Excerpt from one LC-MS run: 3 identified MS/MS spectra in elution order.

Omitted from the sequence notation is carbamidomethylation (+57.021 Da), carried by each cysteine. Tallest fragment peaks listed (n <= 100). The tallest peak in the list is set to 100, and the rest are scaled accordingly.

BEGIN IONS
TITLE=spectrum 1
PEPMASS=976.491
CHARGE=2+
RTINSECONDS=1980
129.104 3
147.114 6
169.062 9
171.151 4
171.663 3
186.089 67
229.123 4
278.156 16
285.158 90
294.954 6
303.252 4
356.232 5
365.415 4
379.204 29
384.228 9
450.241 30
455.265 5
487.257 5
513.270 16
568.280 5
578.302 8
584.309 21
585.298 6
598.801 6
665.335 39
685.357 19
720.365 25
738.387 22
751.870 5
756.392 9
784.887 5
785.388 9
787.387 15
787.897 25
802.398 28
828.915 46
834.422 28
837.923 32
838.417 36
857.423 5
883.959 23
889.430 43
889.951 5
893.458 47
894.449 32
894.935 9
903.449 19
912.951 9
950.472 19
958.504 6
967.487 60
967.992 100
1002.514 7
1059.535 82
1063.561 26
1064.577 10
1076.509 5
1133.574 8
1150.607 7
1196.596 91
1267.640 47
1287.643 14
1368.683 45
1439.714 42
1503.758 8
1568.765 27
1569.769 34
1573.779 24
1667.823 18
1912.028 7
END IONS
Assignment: GQVVEATAHGLSHSQATMK
Confidence in the match: high
Theoretical neutral mass: 1950.9582 Da
Observed mass: 1950.967 Da
Ions assigned:
- y1-H2O, 129.104
- y1, 147.114
- b2-NH3, 169.062
- b2, 186.089
- y2, 278.156
- b3, 285.158
- a4, 356.232
- y3, 379.204
- b4, 384.228
- y4, 450.241
- b5, 513.270
- y5, 578.302
- b6, 584.309
- y11++, 598.801
- y6, 665.335
- b7, 685.357
- y14++, 720.365
- b8-H2O, 738.387
- b15++, 751.870
- b8, 756.392
- y15++, 784.887
- y15++ iso1, 785.388
- b16++, 787.387
- y7, 802.398
- b17-H2O++, 828.915
- y16++, 834.422
- b17++, 837.923
- y17++, 883.959
- y8, 889.430
- b9, 893.458
- b18-H2O++, 894.449
- b18-NH3++, 894.935
- b18++, 903.449
- b10, 950.472
- precursor-H2O++, 967.487
- precursor-NH3++, 967.992
- y9, 1002.514
- y10, 1059.535
- b11, 1063.561
- b12-NH3, 1133.574
- b12, 1150.607
- y11, 1196.596
- y12, 1267.640
- b13, 1287.643
- y13, 1368.683
- y14, 1439.714
- y15, 1568.765
- y15 iso1, 1569.769
- b16, 1573.779
- y16, 1667.823

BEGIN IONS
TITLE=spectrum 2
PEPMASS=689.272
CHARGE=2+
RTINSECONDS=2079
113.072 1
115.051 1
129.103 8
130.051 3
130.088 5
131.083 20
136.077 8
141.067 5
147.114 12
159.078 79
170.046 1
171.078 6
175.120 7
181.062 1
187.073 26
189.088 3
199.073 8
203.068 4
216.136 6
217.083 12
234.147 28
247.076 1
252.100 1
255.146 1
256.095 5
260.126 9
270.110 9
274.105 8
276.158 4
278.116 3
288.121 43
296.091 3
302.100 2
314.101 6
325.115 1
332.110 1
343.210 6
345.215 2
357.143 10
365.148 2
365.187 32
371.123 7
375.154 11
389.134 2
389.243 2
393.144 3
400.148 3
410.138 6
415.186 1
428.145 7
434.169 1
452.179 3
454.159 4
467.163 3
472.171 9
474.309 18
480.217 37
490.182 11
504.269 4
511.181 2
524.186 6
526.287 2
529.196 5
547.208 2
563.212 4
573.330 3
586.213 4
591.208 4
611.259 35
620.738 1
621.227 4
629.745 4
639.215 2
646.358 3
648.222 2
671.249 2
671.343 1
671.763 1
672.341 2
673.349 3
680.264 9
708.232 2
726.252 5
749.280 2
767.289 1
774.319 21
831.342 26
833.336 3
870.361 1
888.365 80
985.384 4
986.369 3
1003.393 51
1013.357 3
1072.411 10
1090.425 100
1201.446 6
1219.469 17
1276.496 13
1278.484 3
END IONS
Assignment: TGESDGGYMDMSK
Confidence in the match: high
Theoretical neutral mass: 1376.5224 Da
Observed mass: 1376.529 Da
Ions assigned:
- int GG, 115.051
- y1-H2O, 129.103
- y1-NH3, 130.088
- a2, 131.083
- imm. Y, 136.077
- b2-H2O, 141.067
- y1, 147.114
- b2, 159.078
- int GE, 187.073
- int ES-CO, 189.088
- int ES-H2O, 199.073
- int SD, 203.068
- y2-H2O, 216.136
- int ES, 217.083
- y2, 234.147
- int MD, 247.076
- int GES-H2O, 256.095
- a3, 260.126
- b3-H2O, 270.110
- int GES, 274.105
- int GGY, 278.116
- b3, 288.121
- int ESD-H2O, 314.101
- int ESD, 332.110
- b4-H2O, 357.143
- y3, 365.187
- b4, 375.154
- int GESD, 389.134
- int DGGY, 393.144
- int YMD, 410.138
- int GYMD, 467.163
- b5-H2O, 472.171
- y4, 480.217
- b5, 490.182
- b6-H2O, 529.196
- b6, 547.208
- b7-H2O, 586.213
- y5, 611.259
- y12-H2O++, 629.745
- precursor-H2O++, 680.264
- b8-H2O, 749.280
- b8, 767.289
- y6, 774.319
- y7, 831.342
- y8-H2O, 870.361
- y8, 888.365
- y9-H2O, 985.384
- y9-NH3, 986.369
- y9, 1003.393
- b10, 1013.357
- y10-H2O, 1072.411
- y10, 1090.425
- y11, 1219.469
- y12, 1276.496

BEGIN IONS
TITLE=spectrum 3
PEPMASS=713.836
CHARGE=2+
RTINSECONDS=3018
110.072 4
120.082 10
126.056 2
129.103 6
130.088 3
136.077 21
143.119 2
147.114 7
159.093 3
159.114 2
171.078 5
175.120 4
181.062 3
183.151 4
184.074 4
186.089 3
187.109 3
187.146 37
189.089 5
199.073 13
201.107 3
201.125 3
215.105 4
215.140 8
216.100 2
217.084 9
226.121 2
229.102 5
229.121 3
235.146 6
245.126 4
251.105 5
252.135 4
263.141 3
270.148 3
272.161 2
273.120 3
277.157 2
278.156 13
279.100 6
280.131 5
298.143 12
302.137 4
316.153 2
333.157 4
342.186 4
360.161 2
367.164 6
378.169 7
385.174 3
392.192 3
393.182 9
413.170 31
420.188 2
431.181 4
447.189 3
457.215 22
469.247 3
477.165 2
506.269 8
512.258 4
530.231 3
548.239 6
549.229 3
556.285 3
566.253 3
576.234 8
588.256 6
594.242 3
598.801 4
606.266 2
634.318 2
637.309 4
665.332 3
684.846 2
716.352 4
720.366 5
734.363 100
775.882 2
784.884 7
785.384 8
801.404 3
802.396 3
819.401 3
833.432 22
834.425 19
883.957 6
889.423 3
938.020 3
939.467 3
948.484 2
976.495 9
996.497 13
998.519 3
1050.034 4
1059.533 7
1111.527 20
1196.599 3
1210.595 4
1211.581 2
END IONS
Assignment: ESVDYVPMLDMK
Confidence in the match: high
Theoretical neutral mass: 1425.6520 Da
Observed mass: 1425.657 Da
Ions assigned:
- y1-H2O, 129.103
- y1-NH3, 130.088
- imm. Y, 136.077
- y1, 147.114
- int SV-CO, 159.114
- int SV, 187.109
- a2, 189.089
- b2-H2O, 199.073
- int PM-CO, 201.107
- int LD-CO, 201.125
- int VD, 215.105
- b2, 217.084
- int PM, 229.102
- int LD, 229.121
- int YV-CO, 235.146
- int DY-CO, 251.105
- int YV, 263.141
- y2, 278.156
- int DY, 279.100
- b3-H2O, 298.143
- int SVD, 302.137
- b3, 316.153
- int PML, 342.186
- int MLD, 360.161
- int VDY, 378.169
- y3, 393.182
- b4-H2O, 413.170
- b4, 431.181
- int PMLD, 457.215
- y4, 506.269
- a5, 566.253
- b5-H2O, 576.234
- int PMLDM, 588.256
- b5, 594.242
- y5, 637.309
- y6-H2O, 716.352
- y6, 734.363
- y7, 833.432
- y8, 996.497
- y9, 1111.527
- y10, 1210.595

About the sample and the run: Sample from Homo sapiens. Fragmentation | HCD.